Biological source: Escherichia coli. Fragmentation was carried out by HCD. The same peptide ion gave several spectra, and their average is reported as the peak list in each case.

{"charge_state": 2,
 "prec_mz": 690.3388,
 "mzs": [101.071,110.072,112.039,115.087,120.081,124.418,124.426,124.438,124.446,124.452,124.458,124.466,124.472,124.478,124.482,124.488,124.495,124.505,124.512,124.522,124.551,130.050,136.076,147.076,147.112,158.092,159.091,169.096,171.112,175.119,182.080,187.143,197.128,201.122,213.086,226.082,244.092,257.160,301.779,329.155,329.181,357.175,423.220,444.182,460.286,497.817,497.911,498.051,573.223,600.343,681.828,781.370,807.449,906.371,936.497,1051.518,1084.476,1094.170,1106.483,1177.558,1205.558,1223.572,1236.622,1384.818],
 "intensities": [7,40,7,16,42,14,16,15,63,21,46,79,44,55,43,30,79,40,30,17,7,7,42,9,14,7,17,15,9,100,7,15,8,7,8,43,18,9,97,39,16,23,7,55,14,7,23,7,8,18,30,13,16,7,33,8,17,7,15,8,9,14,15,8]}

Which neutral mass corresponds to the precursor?
1378.663 Da, obtained as 2 × (m/z − 1.00728).

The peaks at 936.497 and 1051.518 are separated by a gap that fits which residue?
The interval measures 115.021 and matches aspartate (D), residue mass 115.027.

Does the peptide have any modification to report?
Nope.

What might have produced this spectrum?
  RGDDEWFSIVR - 0.99

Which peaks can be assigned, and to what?
m/z 120.081: immonium F
m/z 158.092: y1-NH3+
m/z 159.091: immonium W
m/z 175.119: y1+
m/z 257.160: y2-NH3+
m/z 329.155: b3+
m/z 444.182: b4+
m/z 573.223: b5+
m/z 681.828: prec-NH3++
m/z 807.449: y6+
m/z 906.371: b7+
m/z 936.497: y7+
m/z 1051.518: y8+
m/z 1106.483: b9+
m/z 1177.558: a10+
m/z 1205.558: b10+
m/z 1223.572: y10+